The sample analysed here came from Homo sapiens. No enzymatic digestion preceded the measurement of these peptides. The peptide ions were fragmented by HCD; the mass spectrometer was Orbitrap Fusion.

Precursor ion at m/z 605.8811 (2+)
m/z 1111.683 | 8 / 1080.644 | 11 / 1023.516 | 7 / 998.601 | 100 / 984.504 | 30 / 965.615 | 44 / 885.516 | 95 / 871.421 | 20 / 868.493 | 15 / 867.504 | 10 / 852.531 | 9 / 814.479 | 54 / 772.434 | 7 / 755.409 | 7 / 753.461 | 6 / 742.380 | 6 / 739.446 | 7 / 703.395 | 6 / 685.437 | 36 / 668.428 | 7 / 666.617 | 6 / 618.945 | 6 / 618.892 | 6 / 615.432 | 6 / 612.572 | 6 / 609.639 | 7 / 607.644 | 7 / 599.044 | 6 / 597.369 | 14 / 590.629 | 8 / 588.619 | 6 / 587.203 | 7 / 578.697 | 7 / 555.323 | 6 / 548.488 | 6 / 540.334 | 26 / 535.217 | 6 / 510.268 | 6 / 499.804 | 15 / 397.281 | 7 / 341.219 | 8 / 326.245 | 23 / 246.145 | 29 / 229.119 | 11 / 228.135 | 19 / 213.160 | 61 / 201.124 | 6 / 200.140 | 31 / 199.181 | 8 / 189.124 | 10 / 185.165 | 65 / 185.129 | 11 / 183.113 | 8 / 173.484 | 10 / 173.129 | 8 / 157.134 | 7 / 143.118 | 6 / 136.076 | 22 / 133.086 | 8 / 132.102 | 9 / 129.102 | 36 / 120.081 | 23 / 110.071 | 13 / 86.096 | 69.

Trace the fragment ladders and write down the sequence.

In neutral form, the 2+ precursor at m/z 605.8811 has a mass of 1209.748 Da.

y series, C-terminal residue first, counted from water plus a proton (19.018):
y1 132.102: +113.084 = L/I
y2 246.145: +114.043 = N
y ion 685.437: +439.292 = unidentified residues
y ion 814.479: +129.042 = E
y ion 885.516: +71.037 = A
y ion 998.601: +113.085 = L/I
y ion 1111.683: +113.082 = L/I
Whole peptide (MH+) minus the last y ion: 99.07 = V

b ladder as read from the N-terminus, with a proton (1.007) as the base:
b2 213.160: +212.153 = tentatively L/I + V, order unknown
b3 326.245: +113.085 = L/I
b4 397.281: +71.036 = A
b ion 739.446: +342.165 = tentatively R + W, order unknown
b ion 852.531: +113.085 = L/I
b ion 965.615: +113.084 = L/I
From: last b ion; to: whole peptide (MH+ - H2O); difference: 227.13 = tentatively A + R, or L/I + N, or Q + V, order unknown

Across the two ladders, b 739.446 to the complement of y 685.437: 213.12 = tentatively G + R, or N + V, order unknown

Combined: VLLAE{213.12}LLNL. These steps give only the mass of each gap. Leu and Ile weigh the same, so both are written L.

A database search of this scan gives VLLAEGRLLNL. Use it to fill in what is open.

213.12 Da is GR, whose residues add up to 213.123.
Calculated mass 1209.745 Da; observed 1209.748 Da.

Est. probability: 99%
Peaks accounted for: 132.102 y1 | 246.145 y2 | 685.437 y6 | 814.479 y7 | 885.516 y8 | 998.601 y9 | 499.804 y9^2 | 1111.683 y10 | 213.160 b2 | 326.245 b3 | 397.281 b4 | 739.446 b7 | 852.531 b8 | 965.615 b9 | 540.334 b10^2 | 229.119 y2-NH3 | 867.504 y8-H2O | 868.493 y8-NH3 | 185.165 a2 | 597.369 prec-NH3^2 | 157.134 internal-LA-CO | 185.129 internal-LA | 86.096 imm. L/I
Looks chimeric with: NLLEKDYFGI/2 at m/z 606.32, with 189.124 y2 | 228.135 b2 | 341.219 b3 | 742.380 y6 | 871.421 y7 | 984.504 y8 | 1023.516 b8